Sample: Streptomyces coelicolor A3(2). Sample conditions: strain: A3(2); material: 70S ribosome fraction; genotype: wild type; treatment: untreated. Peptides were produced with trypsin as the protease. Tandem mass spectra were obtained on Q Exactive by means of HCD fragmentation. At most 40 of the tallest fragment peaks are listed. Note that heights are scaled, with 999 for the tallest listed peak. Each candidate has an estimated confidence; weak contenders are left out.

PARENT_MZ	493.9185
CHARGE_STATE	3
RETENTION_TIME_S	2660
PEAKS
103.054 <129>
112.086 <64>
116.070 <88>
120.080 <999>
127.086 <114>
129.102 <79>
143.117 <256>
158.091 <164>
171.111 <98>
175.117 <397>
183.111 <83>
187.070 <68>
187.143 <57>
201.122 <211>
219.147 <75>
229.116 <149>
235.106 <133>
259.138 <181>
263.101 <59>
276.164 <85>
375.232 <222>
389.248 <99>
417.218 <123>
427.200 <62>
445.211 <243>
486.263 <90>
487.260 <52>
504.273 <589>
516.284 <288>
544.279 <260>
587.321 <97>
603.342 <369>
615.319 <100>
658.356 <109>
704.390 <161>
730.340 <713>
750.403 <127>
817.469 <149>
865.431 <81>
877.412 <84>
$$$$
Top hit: (cam)-RGSSVADFVEVTR, likely, 70%
Neutral mass: 1478.734 Da
Matched peaks: [(112.086, "imm R-NH3"), (120.080, "imm F"), (143.117, "internal VA-CO"), (158.091, "y1-NH3"), (171.111, "internal VA"), (175.117, "y1"), (183.111, "internal VT-H2O"), (187.070, "internal AD"), (201.122, "internal VT"), (229.116, "internal VE"), (235.106, "internal DF-CO"), (259.138, "y2-NH3"), (263.101, "internal DF"), (276.164, "y2"), (375.232, "y3"), (417.218, "a4"), (427.200, "b4-H2O"), (445.211, "b4"), (486.263, "y4-H2O"), (504.273, "y4"), (516.284, "a5"), (544.279, "b5"), (587.321, "a6"), (603.342, "y5"), (615.319, "b6"), (730.340, "b7"), (750.403, "y6"), (865.431, "y7"), (877.412, "b8")]